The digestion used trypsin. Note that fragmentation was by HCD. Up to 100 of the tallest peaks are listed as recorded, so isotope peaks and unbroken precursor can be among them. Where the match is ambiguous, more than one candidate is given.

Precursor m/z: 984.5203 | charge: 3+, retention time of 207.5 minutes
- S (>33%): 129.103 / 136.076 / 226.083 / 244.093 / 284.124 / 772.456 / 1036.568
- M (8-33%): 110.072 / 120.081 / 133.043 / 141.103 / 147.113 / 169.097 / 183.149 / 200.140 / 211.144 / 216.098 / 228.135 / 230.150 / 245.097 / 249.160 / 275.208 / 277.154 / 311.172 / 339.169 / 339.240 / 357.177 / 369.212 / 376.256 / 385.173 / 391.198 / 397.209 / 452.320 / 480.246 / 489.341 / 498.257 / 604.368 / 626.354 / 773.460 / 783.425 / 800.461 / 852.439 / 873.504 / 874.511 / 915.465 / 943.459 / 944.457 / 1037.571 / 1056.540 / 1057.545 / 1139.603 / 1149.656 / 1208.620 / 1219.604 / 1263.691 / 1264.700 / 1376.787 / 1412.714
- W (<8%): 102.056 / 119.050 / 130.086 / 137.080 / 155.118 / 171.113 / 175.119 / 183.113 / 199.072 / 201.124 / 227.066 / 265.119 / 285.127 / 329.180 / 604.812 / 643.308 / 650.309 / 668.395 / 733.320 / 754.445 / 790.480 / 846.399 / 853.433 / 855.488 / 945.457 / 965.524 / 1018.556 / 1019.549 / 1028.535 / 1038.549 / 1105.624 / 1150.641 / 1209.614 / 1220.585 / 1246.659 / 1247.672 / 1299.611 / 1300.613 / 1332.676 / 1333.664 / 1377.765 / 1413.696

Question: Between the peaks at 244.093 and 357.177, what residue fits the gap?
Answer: For a gap of 113.084, the match is leucine or isoleucine (L/I), with residue mass 113.084.

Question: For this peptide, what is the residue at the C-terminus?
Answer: K, that is, lysine.

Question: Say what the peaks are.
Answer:
147.113: y1
275.208: y2
376.256: y3
489.341: y4
604.368: y5
772.456: y7
873.504: y8
1036.568: y9
1149.656: y10
1263.691: y11
1376.787: y12
244.093: b2
357.177: b3
1139.603: b10
650.309: b11(2+)
1412.714: b12
129.103: y1-18
130.086: y1-17
754.445: y7-18
855.488: y8-18
1018.556: y9-18
1246.659: y11-17
226.083: b2-18
227.066: b2-17
339.169: b3-18
790.480: b7-18
102.056: a1
216.098: a2
329.180: a3
141.103: internal-PA-28
169.097: internal-PA
183.113: internal-LS-18
183.149: internal-IP-28
200.140: internal-NI-28
201.124: internal-LS
211.144: internal-IP
228.135: internal-NI
230.150: internal-TK
249.160: internal-LY-28
265.119: internal-YT
277.154: internal-LY
284.124: internal-PAD
339.240: internal-PLK
385.173: internal-TPAD
391.198: internal-YLN
397.209: internal-PADL
452.320: internal-IPLK
498.257: internal-PADLT
626.354: internal-PADLTK
668.395: internal-PLKLSE
133.043: imm. C(cam)
136.076: imm. Y
137.080: imm. Y iso1
245.097: b2 iso1
285.127: internal-PAD iso1
773.460: y7 iso1
874.511: y8 iso1
1037.571: y9 iso1
1247.672: y11-17 iso1
1264.700: y11 iso1

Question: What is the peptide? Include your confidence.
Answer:
1. ENIPLKLSEDC(cam)LYLNIYTPADLTKK, confident, 99%

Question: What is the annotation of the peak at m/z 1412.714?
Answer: At m/z 1412.714 the ion is b12, which denotes the first 12 residues (ENIPLKLSEDCL), charge 1+.

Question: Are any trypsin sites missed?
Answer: Uncut after K6 and K24; total 2.

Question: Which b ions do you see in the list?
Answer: b2, b3, b10, b11 and b12.

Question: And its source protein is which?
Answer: Liver carboxylesterase 1 (CES1, P23141), residues 106 to 130; it is shared, with other genes numbering 1.